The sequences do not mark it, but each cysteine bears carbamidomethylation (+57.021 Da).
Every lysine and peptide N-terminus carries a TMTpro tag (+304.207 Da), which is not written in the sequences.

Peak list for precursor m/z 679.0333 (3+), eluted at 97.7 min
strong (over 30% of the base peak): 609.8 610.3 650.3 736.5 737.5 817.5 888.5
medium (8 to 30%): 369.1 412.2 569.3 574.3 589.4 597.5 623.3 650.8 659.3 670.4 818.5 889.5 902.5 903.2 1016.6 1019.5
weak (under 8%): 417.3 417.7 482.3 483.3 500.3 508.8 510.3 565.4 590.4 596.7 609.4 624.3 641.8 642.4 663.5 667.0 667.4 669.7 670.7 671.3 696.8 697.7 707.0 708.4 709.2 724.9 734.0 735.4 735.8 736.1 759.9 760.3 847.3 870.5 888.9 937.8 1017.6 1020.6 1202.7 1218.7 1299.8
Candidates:
  LGNFPWQAFTSIHGR (99%)
Modified residues: only the fixed ones | Molecular formula: C89[13C]7H140N24[15N]2O23 | Monoisotopic mass: 2034.0760 Da | Precursor error: +1.0 ppm | Explained intensity: 66% | Bond coverage: 11 of 14 | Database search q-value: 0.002 | Measured neutral mass: 2034.078 Da | Stretches of unproven order: L1-N3, G14-R15
Labelled peaks:
369.1  y3
482.3  y4
508.8  y9^2
569.3  y5
574.3  b7^2
589.4  b3
590.4  b3 M+1
609.8  b8^2
650.3  y11^2
670.4  y6
724.9  b10-18^2
734.0  b10^2
736.5  b4
737.5  b4 M+1
817.5  y7
818.5  y7 M+1
888.5  y8
902.5  b13^2
1016.6  y9
1017.6  y9 M+1
1019.5  b6
1020.6  b6 M+1
1202.7  y10
1218.7  b8
1299.8  y11

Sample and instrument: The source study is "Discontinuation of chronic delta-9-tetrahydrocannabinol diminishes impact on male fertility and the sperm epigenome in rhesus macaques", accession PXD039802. Biological source: Macaca mulatta. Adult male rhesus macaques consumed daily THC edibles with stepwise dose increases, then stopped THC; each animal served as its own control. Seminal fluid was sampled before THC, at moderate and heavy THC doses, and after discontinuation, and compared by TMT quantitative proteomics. The peptides come from proteins digested with trypsin. Instrument for these spectra: Orbitrap Fusion. Fragment masses are of low resolution, good to about 0.5 m/z.